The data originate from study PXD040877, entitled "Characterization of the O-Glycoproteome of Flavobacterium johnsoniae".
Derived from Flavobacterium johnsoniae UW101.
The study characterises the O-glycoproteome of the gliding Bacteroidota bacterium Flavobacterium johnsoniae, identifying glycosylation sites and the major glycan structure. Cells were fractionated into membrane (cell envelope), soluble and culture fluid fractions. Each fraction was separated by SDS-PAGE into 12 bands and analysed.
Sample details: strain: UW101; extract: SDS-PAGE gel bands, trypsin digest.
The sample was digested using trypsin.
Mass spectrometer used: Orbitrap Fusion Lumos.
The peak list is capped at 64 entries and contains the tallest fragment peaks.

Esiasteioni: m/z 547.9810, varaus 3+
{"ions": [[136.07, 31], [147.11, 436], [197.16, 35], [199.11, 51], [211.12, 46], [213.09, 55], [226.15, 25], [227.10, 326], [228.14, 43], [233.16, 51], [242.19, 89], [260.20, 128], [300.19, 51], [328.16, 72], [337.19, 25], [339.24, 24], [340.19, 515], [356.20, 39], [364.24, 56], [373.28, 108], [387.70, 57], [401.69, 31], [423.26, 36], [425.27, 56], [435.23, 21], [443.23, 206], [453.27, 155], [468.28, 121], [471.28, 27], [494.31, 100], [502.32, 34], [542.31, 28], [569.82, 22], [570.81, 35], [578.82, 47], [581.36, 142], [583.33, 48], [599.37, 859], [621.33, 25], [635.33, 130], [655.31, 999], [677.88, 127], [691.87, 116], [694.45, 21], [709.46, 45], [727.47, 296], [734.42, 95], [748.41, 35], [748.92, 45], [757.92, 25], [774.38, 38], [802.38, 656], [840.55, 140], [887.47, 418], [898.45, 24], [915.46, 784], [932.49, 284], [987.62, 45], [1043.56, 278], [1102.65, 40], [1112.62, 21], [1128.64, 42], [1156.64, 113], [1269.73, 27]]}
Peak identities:
y1 +K: 147.11
y2 +L: 260.20
y3 +L: 373.28
y4 +E: 502.32
y5 +P: 599.37
y5++: 300.19
y6 +K: 727.47
y6++: 364.24
y7 +L: 840.55
y8 +F: 987.62
y8++: 494.31
y9 +D: 1102.65
b2 +AR: 228.14
b3 +Q: 356.20
b4 +S: 443.23
b6 +PD: 655.31
b6++: 328.16
b7 +F: 802.38
b7++: 401.69
b8 +L: 915.46
b9 +K: 1043.56
b10++ +P: 570.81
b11++ +E: 635.33
b12++ +L: 691.87
b13++ +L: 748.41
y2-H2O: 242.19
y5-H2O: 581.36
y6-H2O: 709.46
b2-NH3: 211.12
b8-NH3: 898.45
a7: 774.38
a8: 887.47
parent-NH3+++: 542.31
internal PE-CO: 199.11
internal PD: 213.09
internal KP: 226.15
internal PE: 227.10
internal LKP: 339.24
internal PEL: 340.19
internal PELL: 453.27
internal LKPE: 468.28
b13++ iso1: 748.92
Shortlist:
1) ARQSPDFLKPELLK, 99%
Modified residues: none; Calculated monoisotopic mass: 1640.9250 Da; Precursor error: -2.3 ppm; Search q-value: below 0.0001; Protein: Beta-lactamase (Fjoh_4788, A5FAH8); Protein positions: 300-313; Organism: Flavobacterium johnsoniae; Residues whose order the peaks leave open: A1-R2